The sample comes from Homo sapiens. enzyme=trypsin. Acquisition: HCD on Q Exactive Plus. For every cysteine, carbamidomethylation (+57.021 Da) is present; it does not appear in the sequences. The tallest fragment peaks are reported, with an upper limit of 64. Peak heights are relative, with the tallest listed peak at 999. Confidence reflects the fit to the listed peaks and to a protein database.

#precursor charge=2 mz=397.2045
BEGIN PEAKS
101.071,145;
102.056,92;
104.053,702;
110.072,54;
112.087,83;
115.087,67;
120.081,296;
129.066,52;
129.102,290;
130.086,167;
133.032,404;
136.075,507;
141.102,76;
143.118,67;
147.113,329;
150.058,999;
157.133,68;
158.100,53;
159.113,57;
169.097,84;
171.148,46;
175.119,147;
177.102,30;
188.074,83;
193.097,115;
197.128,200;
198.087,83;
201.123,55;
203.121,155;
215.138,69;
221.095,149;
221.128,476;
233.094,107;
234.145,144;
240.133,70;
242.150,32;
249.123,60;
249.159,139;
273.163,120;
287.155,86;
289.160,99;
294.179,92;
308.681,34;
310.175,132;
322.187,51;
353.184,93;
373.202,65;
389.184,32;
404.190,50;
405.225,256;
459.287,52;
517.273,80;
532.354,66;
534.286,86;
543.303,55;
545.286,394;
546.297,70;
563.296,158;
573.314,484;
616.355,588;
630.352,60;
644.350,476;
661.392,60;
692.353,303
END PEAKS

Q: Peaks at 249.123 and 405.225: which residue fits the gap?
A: The gap comes to 156.102. The residue that fits is arginine (R), residue mass 156.101.

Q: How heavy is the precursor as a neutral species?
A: The calculation (m/z − 1.00728) × 2 returns 792.394 Da.

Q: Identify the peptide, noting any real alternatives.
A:
1. TFRPAAM [95%]

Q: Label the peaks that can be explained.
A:
mz,ion
150.058,y1
104.053,M immonium
616.355,a6
573.314,b5
221.128,a2
644.350,b6
545.286,y5
692.353,y6
120.081,F immonium
405.225,b3
221.095,y2
169.097,int(PA)
112.087,R-NH3 immonium
141.102,int(PA-CO)
240.133,int(PAA)
249.123,b2
389.184,y4